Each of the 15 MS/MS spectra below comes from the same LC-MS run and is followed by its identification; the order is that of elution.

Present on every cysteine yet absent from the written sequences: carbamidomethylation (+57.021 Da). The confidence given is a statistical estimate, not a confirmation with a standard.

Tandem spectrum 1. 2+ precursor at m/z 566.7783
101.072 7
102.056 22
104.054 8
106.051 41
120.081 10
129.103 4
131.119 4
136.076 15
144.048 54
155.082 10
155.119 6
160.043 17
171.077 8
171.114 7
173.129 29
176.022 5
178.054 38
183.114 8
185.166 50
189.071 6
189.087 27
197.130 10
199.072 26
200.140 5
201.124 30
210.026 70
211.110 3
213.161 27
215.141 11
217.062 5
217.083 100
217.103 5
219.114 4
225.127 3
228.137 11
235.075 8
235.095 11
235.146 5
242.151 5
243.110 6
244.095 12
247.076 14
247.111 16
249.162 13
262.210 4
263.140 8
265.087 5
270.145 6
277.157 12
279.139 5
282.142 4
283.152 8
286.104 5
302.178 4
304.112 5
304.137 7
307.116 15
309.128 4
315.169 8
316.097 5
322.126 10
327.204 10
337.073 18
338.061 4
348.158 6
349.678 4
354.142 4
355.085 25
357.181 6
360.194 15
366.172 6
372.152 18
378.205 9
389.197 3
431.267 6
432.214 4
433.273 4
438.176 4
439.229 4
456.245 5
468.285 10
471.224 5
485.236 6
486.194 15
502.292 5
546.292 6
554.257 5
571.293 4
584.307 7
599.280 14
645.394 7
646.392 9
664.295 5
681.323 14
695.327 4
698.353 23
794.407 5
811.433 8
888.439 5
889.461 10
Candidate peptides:
#1 VINEQNISES (high, 99%)
Species: Marchantia polymorpha
Precursor neutral mass: 1131.542 Da
Interpreted peaks:
101.072	imm(Q)
102.056	imm(E)
106.051	y1
185.166	a2
213.161	b2
217.083	y2-18
235.095	y2
304.112	y3-18
315.169	int NIS
322.126	y3
327.204	b3
354.142	int NEQ-18
357.181	int INE
372.152	int NEQ
439.229	b4-17
456.245	b4
485.236	int INEQ
486.194	int NEQN
584.307	b5
681.323	b6-17
698.353	b6
794.407	b7-17
811.433	b7

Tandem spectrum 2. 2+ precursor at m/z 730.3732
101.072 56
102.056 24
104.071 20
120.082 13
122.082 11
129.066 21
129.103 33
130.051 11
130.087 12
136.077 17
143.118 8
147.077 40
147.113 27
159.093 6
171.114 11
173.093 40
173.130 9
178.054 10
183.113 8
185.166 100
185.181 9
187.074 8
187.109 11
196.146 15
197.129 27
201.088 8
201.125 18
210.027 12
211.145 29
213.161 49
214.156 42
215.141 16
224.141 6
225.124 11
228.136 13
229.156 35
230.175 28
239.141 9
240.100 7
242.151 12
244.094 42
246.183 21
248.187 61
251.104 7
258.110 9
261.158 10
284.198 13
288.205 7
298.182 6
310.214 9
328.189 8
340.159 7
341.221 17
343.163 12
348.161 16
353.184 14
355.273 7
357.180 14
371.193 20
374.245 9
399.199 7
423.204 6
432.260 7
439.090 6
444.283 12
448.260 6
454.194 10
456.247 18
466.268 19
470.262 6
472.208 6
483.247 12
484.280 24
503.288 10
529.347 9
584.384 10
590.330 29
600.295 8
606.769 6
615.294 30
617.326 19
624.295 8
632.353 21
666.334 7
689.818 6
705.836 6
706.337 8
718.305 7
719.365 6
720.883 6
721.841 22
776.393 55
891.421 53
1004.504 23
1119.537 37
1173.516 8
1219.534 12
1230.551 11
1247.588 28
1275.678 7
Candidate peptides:
#1 LVQDLDGEGTRTVG (high, 99%)
Species: Marchantia polymorpha
Precursor neutral mass: 1458.732 Da
Interpreted peaks:
101.072	imm(Q)
102.056	imm(E)
185.166	a2
213.161	b2
244.094	int GEG
341.221	b3
343.163	int VQD
357.180	int QDL
432.260	y4
456.247	b4
472.208	int QDLD
590.330	y6
615.294	y12-18^2
624.295	y12^2
719.365	y7
776.393	y8
891.421	y9
1004.504	y10
1119.537	y11
1230.551	y12-17
1247.588	y12

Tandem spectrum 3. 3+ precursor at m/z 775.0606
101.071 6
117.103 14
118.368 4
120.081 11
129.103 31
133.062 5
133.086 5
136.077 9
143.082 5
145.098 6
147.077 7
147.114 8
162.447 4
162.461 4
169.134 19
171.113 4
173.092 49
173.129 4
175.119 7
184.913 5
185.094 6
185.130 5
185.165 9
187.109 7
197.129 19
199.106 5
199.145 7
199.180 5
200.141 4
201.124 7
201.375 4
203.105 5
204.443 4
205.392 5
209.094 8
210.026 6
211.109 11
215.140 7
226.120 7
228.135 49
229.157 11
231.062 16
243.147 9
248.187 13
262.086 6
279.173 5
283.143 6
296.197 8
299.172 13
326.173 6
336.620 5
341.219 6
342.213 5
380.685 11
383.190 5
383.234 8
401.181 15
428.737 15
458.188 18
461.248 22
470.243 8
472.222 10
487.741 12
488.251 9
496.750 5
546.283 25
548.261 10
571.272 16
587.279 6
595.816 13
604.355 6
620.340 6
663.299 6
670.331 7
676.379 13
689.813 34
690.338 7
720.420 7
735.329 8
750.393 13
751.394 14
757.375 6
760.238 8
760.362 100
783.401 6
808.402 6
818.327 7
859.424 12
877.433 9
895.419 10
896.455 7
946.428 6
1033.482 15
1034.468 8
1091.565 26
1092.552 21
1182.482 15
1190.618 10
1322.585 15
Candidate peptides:
#1 APTMAPPAASPVVVSSVPSDGQTR isolated at M+1 (fairly high, 90%)
Species: Marchantia polymorpha
Precursor neutral mass: 2322.160 Da (M+1 peak)
Interpreted peaks:
101.071	imm(Q)
175.119	y1
296.197	int PVV
380.685	y7^2
401.181	b4
461.248	y4
472.222	b5
663.299	y6
760.362	y7
808.402	b9
859.424	y8
877.433	b10-18
895.419	b10
1033.482	y10
1091.565	b12
1190.618	b13

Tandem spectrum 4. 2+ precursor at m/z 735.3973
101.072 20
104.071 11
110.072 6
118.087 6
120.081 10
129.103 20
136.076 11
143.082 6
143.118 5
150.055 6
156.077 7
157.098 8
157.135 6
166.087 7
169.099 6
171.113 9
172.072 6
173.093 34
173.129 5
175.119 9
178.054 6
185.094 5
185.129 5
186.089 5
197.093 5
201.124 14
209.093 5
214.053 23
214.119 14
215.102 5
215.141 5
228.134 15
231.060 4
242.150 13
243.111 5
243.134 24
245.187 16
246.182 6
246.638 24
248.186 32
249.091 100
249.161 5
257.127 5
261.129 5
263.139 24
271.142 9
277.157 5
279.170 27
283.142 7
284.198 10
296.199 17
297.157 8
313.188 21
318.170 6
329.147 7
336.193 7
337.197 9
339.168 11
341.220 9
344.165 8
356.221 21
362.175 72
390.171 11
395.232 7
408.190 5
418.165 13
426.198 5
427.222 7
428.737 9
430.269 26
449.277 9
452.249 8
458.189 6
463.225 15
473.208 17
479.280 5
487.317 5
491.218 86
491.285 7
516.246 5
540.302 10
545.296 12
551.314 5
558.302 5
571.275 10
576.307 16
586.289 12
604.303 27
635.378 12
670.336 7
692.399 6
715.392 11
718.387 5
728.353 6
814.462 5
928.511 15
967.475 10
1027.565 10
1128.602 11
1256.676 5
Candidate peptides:
#1 VNGATVNVGIDPSKV (fairly high, 90%)
Species: Marchantia polymorpha
Precursor neutral mass: 1468.780 Da
Interpreted peaks:
118.087	y1
197.093	b2-17
214.119	b2
246.182	y2
271.142	b3
426.198	b5-17
430.269	y4
545.296	y5
715.392	y7
814.462	y8
928.511	y9
1027.565	y10
1256.676	y13

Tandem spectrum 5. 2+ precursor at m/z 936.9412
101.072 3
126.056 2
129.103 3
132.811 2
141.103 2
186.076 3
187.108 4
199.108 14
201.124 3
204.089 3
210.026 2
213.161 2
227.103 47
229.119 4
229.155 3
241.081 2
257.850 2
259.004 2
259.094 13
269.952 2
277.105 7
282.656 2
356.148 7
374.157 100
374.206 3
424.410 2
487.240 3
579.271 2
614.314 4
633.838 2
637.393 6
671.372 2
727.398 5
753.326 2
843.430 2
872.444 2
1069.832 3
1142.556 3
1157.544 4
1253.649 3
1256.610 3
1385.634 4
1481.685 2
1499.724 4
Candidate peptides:
#1 DLQKEIDEGEVEIPEE isolated at M+1 (high, 99%)
Precursor neutral mass: 1871.868 Da (M+1 peak)
Interpreted peaks:
101.072	imm(Q)
199.108	int PE-28
201.124	a2
227.103	int PE
229.119	b2
259.094	y2-18
277.105	y2
356.148	y3-18
374.157	y3
487.240	y4
579.271	b10^2
614.314	b5
727.398	b6
1157.544	b10
1256.610	b11
1385.634	b12
1481.685	b13-17

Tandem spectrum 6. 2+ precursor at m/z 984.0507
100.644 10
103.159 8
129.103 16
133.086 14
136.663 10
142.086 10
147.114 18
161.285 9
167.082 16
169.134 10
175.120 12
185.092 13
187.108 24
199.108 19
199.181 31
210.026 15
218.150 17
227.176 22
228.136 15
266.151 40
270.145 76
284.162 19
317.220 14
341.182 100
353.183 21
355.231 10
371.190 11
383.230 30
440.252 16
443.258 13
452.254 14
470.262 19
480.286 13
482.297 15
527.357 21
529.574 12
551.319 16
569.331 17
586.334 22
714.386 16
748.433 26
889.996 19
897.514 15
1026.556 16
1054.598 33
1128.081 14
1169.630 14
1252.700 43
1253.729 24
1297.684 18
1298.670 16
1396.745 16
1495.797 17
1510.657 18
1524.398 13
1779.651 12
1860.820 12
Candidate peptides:
#1 VSPSVVVENPVETTPIVAK isolated at M+2 (high, 98%)
Precursor neutral mass: 1966.087 Da (M+2 peak)
Interpreted peaks:
129.103	y1-18
147.114	y1
187.108	b2
218.150	y2
266.151	b3-18
284.162	b3
317.220	y3
353.183	b4-18
371.190	b4
383.230	int PSVV
452.254	b5-18
470.262	b5
482.297	int PSVVV
527.357	y5
551.319	b6-18
569.331	b6
748.433	y14^2
889.996	y17^2
1054.598	y10
1297.684	y12
1396.745	y13

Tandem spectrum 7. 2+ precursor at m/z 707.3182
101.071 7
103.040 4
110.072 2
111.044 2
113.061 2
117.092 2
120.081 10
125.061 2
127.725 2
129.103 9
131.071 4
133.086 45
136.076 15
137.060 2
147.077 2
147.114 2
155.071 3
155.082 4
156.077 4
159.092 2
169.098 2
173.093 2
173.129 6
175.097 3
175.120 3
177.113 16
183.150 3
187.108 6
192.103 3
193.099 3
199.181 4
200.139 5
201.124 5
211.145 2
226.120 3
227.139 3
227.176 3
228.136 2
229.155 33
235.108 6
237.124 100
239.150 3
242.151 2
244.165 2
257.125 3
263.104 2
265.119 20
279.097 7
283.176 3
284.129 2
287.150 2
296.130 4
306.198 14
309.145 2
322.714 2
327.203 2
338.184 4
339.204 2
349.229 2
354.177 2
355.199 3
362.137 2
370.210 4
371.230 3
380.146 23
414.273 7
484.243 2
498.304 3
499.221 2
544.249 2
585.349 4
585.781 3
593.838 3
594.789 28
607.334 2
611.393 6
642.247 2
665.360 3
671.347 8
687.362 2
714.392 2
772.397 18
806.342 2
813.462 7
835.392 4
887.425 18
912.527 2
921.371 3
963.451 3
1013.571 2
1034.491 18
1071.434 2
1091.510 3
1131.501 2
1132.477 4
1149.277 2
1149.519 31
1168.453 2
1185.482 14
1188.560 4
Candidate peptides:
#1 TYDFDTGRDNPL (high, 99%)
Precursor neutral mass: 1412.622 Da
Interpreted peaks:
120.081	imm(F)
136.076	imm(Y)
211.145	y2-18
229.155	y2
235.108	int DF-28
237.124	a2
263.104	int DF
265.119	b2
279.097	int YD
362.137	b3-18
380.146	b3
642.247	b5
671.347	y6
772.397	y7
887.425	y8
1034.491	y9
1071.434	b9
1131.501	y10-18
1149.519	y10
1168.453	b10-17
1185.482	b10

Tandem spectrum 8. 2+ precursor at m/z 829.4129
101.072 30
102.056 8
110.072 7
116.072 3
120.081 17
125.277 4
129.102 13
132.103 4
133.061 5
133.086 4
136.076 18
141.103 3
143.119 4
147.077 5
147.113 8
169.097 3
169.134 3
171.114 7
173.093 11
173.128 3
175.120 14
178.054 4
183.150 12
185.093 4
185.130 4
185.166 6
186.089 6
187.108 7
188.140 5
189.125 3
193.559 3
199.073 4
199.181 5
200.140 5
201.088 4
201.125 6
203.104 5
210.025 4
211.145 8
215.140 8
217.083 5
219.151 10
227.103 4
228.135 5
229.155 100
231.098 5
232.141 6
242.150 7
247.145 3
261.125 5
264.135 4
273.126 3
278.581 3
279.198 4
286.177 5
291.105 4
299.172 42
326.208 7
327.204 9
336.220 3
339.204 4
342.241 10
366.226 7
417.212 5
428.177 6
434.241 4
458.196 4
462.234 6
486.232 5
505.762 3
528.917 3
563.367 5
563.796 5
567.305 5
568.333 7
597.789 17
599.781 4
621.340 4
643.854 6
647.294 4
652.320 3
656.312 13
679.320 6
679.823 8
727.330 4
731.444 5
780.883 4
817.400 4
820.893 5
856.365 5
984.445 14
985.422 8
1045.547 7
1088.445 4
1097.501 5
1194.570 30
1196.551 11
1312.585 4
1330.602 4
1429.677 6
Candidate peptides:
#1 IGQYPIGAECPTHGR isolated at M+2 (fairly high, 90%)
Precursor neutral mass: 1656.811 Da (M+2 peak)
Interpreted peaks:
101.072	imm(Q)
102.056	imm(E)
110.072	imm(H)
136.076	imm(Y)
143.119	a2
171.114	b2
175.120	y1
232.141	y2
242.150	int IGA
299.172	b3
339.204	int PIGA
434.241	a4
462.234	b4
567.305	y5
597.789	y11^2
679.320	y12^2
679.823	y12^2 13C
727.330	y6
856.365	y7
984.445	y9
1097.501	y10
1194.570	y11

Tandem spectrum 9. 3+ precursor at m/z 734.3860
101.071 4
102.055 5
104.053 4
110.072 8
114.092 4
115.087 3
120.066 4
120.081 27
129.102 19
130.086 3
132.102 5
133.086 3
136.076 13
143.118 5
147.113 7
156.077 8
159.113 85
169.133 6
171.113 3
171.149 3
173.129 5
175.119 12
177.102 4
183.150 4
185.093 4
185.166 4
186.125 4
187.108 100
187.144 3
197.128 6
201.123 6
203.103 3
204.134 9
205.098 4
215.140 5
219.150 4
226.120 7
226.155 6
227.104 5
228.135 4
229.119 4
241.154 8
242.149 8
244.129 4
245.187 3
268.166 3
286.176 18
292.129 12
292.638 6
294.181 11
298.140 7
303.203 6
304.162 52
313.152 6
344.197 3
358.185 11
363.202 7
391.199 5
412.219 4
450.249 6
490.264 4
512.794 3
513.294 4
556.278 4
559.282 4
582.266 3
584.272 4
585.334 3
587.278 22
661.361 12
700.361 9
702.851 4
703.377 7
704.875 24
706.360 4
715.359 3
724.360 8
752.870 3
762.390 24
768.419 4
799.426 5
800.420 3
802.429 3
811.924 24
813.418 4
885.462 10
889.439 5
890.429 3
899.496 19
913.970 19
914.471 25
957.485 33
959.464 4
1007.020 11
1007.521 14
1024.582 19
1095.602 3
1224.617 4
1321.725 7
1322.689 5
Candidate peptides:
#1 SVVSGFVDSPEAPKVLPADER isolated at M+2 (high, 99%)
Precursor neutral mass: 2200.136 Da (M+2 peak)
Interpreted peaks:
102.055	imm(E)
120.081	imm(F)
159.113	a2
175.119	y1
177.102	int GF-28
185.093	int SP
187.108	b2
205.098	int GF
226.120	int VSG-18
226.155	int PK
227.104	int PE
244.129	int VSG
268.166	b3-18
286.176	b3
292.129	int SGF
298.140	int PEA
304.162	y2
391.199	int VSGF
412.219	b5-18
512.794	y9^2
513.294	y9^2 13C
559.282	b6-18
587.278	y5
661.361	y12^2
700.361	y6
704.875	y13^2
762.390	y14^2
799.426	y7
811.924	y15^2
885.462	y16^2
913.970	y17^2
914.471	y17^2 13C
957.485	y18^2
1007.020	y19^2
1007.521	y19^2 13C
1024.582	y9

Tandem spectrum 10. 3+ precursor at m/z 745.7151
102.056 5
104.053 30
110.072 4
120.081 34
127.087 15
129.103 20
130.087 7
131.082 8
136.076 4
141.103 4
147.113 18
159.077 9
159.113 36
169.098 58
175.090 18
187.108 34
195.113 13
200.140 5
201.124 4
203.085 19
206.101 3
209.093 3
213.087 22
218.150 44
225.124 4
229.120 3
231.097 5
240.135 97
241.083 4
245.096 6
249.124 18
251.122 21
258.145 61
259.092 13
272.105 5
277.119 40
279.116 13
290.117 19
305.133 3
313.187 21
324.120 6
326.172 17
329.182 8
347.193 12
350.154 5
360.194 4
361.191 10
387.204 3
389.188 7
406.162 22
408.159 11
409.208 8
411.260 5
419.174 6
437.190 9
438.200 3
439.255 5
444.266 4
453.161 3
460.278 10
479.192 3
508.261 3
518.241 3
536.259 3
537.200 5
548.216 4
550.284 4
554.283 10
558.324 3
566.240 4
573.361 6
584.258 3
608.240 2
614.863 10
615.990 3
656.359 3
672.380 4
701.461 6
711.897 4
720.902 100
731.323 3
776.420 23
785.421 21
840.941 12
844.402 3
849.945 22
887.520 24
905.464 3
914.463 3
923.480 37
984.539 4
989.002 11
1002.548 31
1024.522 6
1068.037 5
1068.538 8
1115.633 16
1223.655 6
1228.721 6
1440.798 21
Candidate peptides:
#1 VSAMFEEPDLIDGEKLLEAK isolated at M+1 (high, 99%)
Precursor neutral mass: 2234.123 Da (M+1 peak)
Interpreted peaks:
102.056	imm(E)
104.053	imm(M)
120.081	imm(F)
129.103	y1-18
130.087	y1-17
131.082	int SA-28
147.113	y1
159.077	int SA
159.113	a2
169.098	b2-18
175.090	int AM-28
187.108	b2
200.140	y2-18
201.124	y2-17
203.085	int AM
213.087	int PD
218.150	y2
229.120	int DL
231.097	int EE-28
240.135	b3-18
241.083	int EE-18
249.124	int FE-28
251.122	int MF-28
258.145	b3
259.092	int EE
272.105	int SAM-18
277.119	int FE
279.116	int MF
290.117	int SAM
326.172	int PDL
329.182	y3-18
347.193	y3
350.154	int AMF
361.191	a4
389.188	b4
406.162	int FEE
408.159	int MFE
439.255	int PDLI
444.266	y8^2
460.278	y4
508.261	a5
518.241	b5-18
536.259	b5
537.200	int MFEE
554.283	int PDLID
558.324	y10^2
573.361	y5
614.863	y11^2
672.380	y12^2
701.461	y6
711.897	y13-18^2
720.902	y13^2
776.420	y14-18^2
785.421	y14^2
840.941	y15-18^2
849.945	y15^2
887.520	y8
923.480	y16^2
984.539	y9-18
989.002	y17^2
1002.548	y9
1024.522	y18^2
1068.037	y19^2
1068.538	y19^2 13C
1115.633	y10
1228.721	y11
1440.798	y13

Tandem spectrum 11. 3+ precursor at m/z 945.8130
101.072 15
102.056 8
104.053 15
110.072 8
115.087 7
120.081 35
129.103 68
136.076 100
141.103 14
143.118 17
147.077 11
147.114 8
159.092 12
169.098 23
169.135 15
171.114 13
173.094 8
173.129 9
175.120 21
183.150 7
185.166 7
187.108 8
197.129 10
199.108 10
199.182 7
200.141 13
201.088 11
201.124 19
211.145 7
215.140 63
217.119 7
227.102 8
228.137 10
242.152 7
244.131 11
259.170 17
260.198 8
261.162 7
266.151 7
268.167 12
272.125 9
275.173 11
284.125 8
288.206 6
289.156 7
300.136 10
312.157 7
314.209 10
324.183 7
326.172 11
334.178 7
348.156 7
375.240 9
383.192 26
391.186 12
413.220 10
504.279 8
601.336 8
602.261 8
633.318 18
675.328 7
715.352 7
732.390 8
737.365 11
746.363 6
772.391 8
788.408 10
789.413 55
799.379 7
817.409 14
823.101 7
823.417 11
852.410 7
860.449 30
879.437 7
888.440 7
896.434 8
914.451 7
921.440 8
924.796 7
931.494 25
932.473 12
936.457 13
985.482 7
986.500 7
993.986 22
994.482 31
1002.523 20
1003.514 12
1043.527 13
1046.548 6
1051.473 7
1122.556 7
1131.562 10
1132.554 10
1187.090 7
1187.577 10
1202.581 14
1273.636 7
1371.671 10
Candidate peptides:
#1 FAEDLVLKDSAAETAAAEAAAGVEESIR isolated at M+1 (high, 99%)
Precursor neutral mass: 2834.417 Da (M+1 peak)
Interpreted peaks:
102.056	imm(E)
120.081	imm(F)
175.120	y1
228.137	int AGV
244.131	y4-17^2
272.125	int AAE
288.206	y2
348.156	b3
375.240	y3
504.279	y4
633.318	y5
675.328	b6
715.352	y6-17
732.390	y6
737.365	b14-17^2
772.391	y7-17
788.408	b7
789.413	y7
823.417	y17^2
860.449	y8
914.451	y9-17
931.494	y9
985.482	y10-17
1002.523	y10
1131.562	y11
1202.581	y12
1273.636	y13
1371.671	b13-18

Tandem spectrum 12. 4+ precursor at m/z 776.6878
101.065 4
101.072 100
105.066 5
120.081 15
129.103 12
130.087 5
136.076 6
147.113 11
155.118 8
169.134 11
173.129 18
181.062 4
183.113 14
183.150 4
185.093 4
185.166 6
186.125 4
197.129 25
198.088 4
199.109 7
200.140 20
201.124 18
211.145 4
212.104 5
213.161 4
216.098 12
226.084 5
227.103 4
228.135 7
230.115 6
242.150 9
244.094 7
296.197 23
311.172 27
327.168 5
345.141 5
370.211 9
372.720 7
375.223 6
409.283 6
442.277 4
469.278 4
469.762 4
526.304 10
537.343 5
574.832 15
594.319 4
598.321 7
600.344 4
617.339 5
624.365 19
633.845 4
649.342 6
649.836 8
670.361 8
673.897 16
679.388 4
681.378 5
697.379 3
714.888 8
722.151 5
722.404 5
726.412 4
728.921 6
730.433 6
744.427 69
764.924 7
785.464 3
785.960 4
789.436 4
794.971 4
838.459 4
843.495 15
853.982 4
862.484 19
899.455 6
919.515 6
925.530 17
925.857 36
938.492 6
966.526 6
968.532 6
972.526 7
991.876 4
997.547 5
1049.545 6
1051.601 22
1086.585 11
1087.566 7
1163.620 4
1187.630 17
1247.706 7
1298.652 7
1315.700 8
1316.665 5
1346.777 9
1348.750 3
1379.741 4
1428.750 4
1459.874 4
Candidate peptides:
#1 LSQPTLMRPEIIPVVIQTNEVPSGKVEK isolated at M+1 (fairly high, 90%)
Species: Marchantia polymorpha
Precursor neutral mass: 3102.722 Da (M+1 peak)
Interpreted peaks:
101.072	imm(Q)
129.103	y1-18
130.087	y1-17
147.113	y1
173.129	a2
183.113	b2-18
201.124	b2
296.197	int PVV
311.172	b3-18
327.168	int QPT
345.141	int TNE
370.211	int PSGK
372.720	y7^2
375.223	y3
409.283	int IPVV
469.278	int PSGKV
537.343	int PVVIQ
594.319	y11^2
598.321	int PSGKVE
633.845	b11^2
649.342	y12-18^2
649.836	y12-17^2
681.378	b12-18^2
714.888	y13^2
726.412	y7-18
744.427	y7
843.495	y8
853.982	y16-17^2
862.484	y16^2
925.530	y25^3
925.857	y25^3 13C
972.526	y9
1086.585	y10
1187.630	y11
1298.652	y12-17
1315.700	y12
1428.750	y13

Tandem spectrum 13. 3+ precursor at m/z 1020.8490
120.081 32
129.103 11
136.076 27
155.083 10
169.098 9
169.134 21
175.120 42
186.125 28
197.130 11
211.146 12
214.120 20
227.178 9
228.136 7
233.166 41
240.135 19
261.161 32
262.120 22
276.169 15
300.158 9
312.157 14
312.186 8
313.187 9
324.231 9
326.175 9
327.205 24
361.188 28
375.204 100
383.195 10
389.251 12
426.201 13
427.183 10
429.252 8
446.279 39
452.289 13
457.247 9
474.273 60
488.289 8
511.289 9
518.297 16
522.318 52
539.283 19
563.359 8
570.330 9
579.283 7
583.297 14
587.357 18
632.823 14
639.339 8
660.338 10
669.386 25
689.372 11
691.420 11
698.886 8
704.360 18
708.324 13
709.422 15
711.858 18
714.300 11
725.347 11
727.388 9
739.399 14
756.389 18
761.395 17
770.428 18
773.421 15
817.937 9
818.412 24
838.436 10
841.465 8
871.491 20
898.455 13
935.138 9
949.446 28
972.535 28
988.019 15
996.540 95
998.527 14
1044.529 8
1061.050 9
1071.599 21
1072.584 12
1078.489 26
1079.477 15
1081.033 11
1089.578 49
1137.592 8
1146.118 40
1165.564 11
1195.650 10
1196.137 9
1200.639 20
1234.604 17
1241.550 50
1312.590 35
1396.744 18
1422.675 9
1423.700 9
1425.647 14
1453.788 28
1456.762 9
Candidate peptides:
#1 ASVPLLQATDPEAEVLLAYEMNGEELTR isolated at M+1 (fairly high, 90%)
Precursor neutral mass: 3059.525 Da (M+1 peak)
Interpreted peaks:
136.076	imm(Y)
175.120	y1
186.125	y3-18^2
240.135	b3-18
276.169	y2
300.158	int AEV
313.187	int LQA
324.231	int PLL
389.251	y3
427.183	int PEAE
452.289	int PLLQ
518.297	y4
563.359	b6-18
639.339	int PEAEVL
691.420	b7-18
704.360	y6
709.422	b7
818.412	y7
949.446	y8
996.540	b10
1078.489	y9
1241.550	y10
1312.590	y11

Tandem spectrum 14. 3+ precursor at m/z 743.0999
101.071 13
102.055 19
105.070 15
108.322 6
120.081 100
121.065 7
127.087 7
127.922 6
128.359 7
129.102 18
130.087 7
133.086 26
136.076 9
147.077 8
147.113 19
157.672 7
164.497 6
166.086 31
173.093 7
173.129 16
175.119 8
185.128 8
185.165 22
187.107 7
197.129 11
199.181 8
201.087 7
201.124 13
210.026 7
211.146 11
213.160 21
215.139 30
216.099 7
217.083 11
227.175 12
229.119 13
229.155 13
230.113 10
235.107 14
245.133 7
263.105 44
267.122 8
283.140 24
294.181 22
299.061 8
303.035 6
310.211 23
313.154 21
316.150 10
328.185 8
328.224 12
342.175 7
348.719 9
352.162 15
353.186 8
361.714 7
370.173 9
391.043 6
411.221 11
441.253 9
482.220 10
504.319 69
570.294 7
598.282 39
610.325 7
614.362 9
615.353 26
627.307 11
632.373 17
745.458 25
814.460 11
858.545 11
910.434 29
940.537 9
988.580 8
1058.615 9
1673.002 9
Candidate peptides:
#1 LTLLTGPPFVEAELLQPLFK isolated at M+1 (high, 99%)
Precursor neutral mass: 2226.278 Da (M+1 peak)
Interpreted peaks:
101.071	imm(Q)
102.055	imm(E)
120.081	imm(F)
129.102	y1-18
130.087	y1-17
147.113	y1
197.129	b2-18
215.139	b2
294.181	y2
310.211	b3-18
328.224	b3
441.253	int PPFV
504.319	y4
570.294	int PPFVE
615.353	y5-17
632.373	y5
745.458	y6
814.460	y14^2
858.545	y7
1058.615	y9

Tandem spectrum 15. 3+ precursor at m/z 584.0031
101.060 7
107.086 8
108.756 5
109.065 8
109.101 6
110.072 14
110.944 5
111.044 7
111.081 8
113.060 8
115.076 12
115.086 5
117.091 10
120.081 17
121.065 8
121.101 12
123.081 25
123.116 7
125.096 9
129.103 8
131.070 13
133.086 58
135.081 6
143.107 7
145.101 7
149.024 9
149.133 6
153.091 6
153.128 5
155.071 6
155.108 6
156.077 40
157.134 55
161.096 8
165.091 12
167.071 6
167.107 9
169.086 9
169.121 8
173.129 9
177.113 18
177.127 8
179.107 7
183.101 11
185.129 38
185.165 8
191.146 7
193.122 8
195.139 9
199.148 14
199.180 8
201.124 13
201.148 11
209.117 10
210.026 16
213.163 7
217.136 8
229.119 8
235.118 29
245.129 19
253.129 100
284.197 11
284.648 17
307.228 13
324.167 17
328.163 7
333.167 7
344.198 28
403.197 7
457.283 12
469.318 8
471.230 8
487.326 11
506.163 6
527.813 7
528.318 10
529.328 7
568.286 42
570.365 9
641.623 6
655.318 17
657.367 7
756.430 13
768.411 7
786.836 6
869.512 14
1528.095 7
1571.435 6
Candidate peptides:
#1 AIVEPFVLLLSPFAPH (high, 99%)
Precursor neutral mass: 1748.987 Da
Interpreted peaks:
110.072	imm(H)
120.081	imm(F)
156.077	y1
157.134	a2
185.129	b2
235.118	y2-18
253.129	y2
284.197	b3
284.648	y5^2
324.167	y3
328.163	y6^2
344.198	int PFV
403.197	int SPFA
457.283	int PFVL
471.230	y4
568.286	y5
570.365	int PFVLL
655.318	y6
756.430	b7
768.411	y7
869.512	b8

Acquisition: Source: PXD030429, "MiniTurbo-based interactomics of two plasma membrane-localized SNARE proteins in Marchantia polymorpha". Source organism: Marchantia polymorpha. The study sets up miniTurbo-based proximity biotin labelling in the liverwort Marchantia polymorpha, using the plasma membrane SNARE proteins MpSYP12A and MpSYP13B as baits. Streptavidin pulldowns are compared with a Myc co-immunoprecipitation approach to identify candidate interactors of each SNARE. enzyme=trypsin. Mass spectrometer Q Exactive, fragmentation HCD.